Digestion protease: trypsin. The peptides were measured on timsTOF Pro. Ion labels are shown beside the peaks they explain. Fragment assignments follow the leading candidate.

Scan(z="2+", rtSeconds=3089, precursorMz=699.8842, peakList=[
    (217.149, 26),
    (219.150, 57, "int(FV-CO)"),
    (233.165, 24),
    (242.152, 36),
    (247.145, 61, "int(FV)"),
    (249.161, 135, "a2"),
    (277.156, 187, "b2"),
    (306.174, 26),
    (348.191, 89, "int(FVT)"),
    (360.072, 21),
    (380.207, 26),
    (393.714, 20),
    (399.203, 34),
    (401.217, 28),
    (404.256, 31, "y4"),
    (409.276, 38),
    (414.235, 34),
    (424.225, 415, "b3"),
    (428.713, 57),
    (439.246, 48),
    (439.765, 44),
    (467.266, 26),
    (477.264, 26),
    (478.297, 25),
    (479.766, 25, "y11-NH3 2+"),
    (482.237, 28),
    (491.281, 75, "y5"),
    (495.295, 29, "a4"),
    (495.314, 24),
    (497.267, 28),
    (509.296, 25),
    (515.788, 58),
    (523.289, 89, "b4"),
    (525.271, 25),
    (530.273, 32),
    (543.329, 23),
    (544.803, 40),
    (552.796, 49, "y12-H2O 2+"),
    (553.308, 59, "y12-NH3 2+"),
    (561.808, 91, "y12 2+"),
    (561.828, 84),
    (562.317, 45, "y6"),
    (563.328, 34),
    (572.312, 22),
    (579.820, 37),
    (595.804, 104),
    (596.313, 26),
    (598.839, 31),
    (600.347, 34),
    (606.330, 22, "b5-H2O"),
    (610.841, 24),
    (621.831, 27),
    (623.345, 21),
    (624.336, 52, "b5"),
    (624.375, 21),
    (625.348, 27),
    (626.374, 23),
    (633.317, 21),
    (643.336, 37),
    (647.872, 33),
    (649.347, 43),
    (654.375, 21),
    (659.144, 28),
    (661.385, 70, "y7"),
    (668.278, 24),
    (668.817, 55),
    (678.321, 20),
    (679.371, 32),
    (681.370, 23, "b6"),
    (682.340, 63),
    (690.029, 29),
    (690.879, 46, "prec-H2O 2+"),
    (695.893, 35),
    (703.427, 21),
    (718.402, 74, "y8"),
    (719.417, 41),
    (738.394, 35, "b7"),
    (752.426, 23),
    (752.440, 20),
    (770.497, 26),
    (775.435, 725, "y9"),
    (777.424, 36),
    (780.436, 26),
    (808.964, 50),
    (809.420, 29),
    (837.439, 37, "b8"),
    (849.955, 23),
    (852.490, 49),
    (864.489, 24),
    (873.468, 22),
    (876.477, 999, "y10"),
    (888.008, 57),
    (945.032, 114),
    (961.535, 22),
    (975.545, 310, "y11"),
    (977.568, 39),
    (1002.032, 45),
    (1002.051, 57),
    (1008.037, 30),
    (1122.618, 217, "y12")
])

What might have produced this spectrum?
YIFVTGGVASSLGK, probability 99%

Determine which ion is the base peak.
The peak at m/z 876.477 is the ion y10, which here means the last 10 residues (TGGVASSLGK), charge 1+.

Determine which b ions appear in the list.
b2, b3, b4, b5, b6, b7 and b8.

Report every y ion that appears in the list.
y4, y5, y6, y7, y8, y9, y10, y11 and y12.

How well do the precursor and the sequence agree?
Theoretical m/z 699.8850; mass error -1.2 ppm.